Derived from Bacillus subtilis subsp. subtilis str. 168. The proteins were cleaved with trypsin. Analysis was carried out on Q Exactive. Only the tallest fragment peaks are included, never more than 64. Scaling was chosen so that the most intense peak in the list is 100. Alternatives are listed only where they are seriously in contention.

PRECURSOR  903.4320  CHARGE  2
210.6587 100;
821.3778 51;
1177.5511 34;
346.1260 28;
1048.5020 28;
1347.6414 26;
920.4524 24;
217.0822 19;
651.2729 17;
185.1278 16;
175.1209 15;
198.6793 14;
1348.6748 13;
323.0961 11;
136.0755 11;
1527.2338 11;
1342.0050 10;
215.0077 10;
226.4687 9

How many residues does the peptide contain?
Length: 16 residues.

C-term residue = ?
Arginine [R].

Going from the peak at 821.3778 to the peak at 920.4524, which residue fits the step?
The difference is 99.0746, which corresponds to valine (V), residue mass 99.0684.

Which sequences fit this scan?
1) TDELGLEQVGIEMTDR	0.99

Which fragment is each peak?
y1 at 175.1209, b2 at 217.0822, b3 at 346.1260, y5 at 651.2729, y7 at 821.3778, y8 at 920.4524, y9 at 1048.5020, y10 at 1177.5511, y12 at 1347.6414